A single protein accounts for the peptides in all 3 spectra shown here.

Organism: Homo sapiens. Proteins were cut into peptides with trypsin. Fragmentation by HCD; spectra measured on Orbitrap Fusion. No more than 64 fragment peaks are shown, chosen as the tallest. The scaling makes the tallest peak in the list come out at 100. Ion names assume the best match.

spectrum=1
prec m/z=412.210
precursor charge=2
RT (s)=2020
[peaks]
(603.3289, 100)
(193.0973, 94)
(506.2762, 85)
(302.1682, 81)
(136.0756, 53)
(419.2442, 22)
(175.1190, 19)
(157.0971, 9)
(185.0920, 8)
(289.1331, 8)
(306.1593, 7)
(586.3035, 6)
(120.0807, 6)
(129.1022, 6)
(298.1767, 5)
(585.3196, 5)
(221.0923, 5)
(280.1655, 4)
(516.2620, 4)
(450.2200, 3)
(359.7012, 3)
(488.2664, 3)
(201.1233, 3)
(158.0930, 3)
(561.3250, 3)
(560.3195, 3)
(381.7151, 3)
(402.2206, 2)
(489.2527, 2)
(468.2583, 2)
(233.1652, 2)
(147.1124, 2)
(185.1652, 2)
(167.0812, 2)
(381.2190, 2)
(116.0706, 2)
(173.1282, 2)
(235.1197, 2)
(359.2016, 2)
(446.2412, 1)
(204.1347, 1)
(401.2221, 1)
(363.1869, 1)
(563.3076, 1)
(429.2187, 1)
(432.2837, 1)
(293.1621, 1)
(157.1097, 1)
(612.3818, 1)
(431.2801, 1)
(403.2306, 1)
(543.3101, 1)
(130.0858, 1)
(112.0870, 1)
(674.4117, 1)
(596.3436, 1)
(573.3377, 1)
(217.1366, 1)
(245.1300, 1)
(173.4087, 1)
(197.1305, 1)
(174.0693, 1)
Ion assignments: 175.1190 y1 +R; 306.1593 y2 +M; 419.2442 y3 +L; 506.2762 y4 +S; 603.3289 y5 +P; 302.1682 y5²⁺; 221.0923 b2 +GY; 157.1097 y1-H2O; 158.0930 y1-NH3; 289.1331 y2-NH3; 402.2206 y3-NH3; 488.2664 y4-H2O; 489.2527 y4-NH3; 245.1300 y4-NH3²⁺; 585.3196 y5-H2O; 586.3035 y5-NH3; 293.1621 y5-H2O²⁺; 193.0973 a2; 157.0971 int PS-CO; 167.0812 int PS-H2O; 173.1282 int SL-CO; 185.0920 int PS; 201.1233 int SL; 280.1655 int PSL-H2O; 298.1767 int PSL; 429.2187 int PSLM; 112.0870 R-NH3 immonium; 136.0756 Y immonium
Peptide: GYPSLMR
Probability: 0.99

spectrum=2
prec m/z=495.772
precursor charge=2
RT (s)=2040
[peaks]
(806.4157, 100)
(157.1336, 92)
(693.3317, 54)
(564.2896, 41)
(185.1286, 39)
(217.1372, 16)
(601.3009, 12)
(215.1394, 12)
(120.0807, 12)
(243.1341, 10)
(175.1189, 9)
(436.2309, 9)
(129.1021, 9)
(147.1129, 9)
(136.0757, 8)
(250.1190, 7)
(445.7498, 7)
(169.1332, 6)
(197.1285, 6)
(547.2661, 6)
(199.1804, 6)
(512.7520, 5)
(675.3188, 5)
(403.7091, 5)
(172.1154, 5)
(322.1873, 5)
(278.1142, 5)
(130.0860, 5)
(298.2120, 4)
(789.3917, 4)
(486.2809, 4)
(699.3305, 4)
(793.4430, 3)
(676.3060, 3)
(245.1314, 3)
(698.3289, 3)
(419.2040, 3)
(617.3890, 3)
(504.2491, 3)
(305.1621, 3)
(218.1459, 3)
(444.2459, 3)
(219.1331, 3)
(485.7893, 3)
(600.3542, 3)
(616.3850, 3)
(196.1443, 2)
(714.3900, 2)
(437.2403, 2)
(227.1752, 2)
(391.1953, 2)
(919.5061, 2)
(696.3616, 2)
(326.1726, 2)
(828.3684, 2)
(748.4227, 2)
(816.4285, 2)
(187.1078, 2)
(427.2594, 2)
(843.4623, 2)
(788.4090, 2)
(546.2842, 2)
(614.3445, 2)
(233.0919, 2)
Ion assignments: 175.1189 y1 +R; 322.1873 y2 +F; 436.2309 y3 +N; 564.2896 y4 +Q; 693.3317 y5 +E; 806.4157 y6 +L; 403.7091 y6²⁺; 919.5061 y7 +I; 185.1286 b2 +AI; 298.2120 b3 +L; 427.2594 b4 +E; 816.4285 b7 +QNF; 305.1621 y2-NH3; 419.2040 y3-NH3; 547.2661 y4-NH3; 675.3188 y5-H2O; 676.3060 y5-NH3; 788.4090 y6-H2O; 789.3917 y6-NH3; 157.1336 a2; 199.1804 int IL-CO; 215.1394 int LE-CO; 227.1752 int IL; 243.1341 int LE; 120.0807 F immonium
Peptide: AILEQNFR
Probability: 0.99

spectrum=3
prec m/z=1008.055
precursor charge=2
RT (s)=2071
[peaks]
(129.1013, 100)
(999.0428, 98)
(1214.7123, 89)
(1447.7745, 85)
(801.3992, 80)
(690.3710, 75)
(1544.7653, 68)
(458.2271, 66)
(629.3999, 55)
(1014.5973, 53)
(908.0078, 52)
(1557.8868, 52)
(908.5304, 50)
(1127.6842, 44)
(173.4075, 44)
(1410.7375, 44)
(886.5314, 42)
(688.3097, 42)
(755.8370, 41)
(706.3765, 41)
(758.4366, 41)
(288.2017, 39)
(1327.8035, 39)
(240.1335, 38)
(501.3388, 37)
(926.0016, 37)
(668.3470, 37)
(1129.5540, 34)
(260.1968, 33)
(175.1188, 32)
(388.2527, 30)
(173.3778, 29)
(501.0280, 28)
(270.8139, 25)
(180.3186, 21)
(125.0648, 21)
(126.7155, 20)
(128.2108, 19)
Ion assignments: 260.1968 y2 +LK; 388.2527 y3 +Q; 501.3388 y4 +L; 629.3999 y5 +Q; 758.4366 y6 +E; 886.5314 y7 +K; 1014.5973 y8 +Q; 1127.6842 y9 +L; 1214.7123 y10 +S; 1327.8035 y11 +L; 1557.8868 y13 +TE; 908.0078 y15²⁺ +KE; 458.2271 b4; 688.3097 b6 +TE; 801.3992 b7 +L; 1129.5540 b10 +SLQ; 129.1013 y1-H2O; 926.0016 b16-H2O²⁺; 999.0428 prec-H2O²⁺
Peptide: AEKETELSLQKEQLQLK
Probability: 0.99

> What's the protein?
Tripartite motif-containing protein 29 (TRIM29, Q14134).

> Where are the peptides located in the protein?
AEKETELSLQKEQLQLK (265-281), AILEQNFR (308-315), GYPSLMR (543-549).

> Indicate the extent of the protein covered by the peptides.
The peptides include 32 of the 588 residues of the protein (5%).